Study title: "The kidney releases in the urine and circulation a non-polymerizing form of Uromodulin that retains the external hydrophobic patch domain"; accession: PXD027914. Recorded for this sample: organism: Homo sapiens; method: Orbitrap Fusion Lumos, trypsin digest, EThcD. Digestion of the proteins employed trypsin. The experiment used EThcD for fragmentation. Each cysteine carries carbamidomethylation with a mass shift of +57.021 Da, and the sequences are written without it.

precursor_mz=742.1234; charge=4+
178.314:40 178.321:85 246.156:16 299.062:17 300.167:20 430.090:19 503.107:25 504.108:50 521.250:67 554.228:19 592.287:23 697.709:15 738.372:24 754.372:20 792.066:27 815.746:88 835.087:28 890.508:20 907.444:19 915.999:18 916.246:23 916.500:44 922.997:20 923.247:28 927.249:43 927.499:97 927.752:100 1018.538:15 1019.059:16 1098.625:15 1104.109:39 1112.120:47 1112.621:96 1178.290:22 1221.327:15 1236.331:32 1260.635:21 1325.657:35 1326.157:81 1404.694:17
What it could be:
1) VQNHVLAHLDQPFTIESMAELAGMSAR (high)
Mods: none
Chemical formula: C128H205N37O40S2
Precursor error: +2.0 ppm
Explained intensity: 27%
Observed mass: 2964.464 Da
Order taken from the database: V1-E20, G23-M24
Ion assignments:
y2+: 246.156
y5+: 521.250
y6+: 592.287
b20+++: 754.372
b21+++: 792.066
b22+++: 815.746
b25+++: 907.444
c24++: 1325.657
c26++: 1404.694
c24++ isotope: 1326.157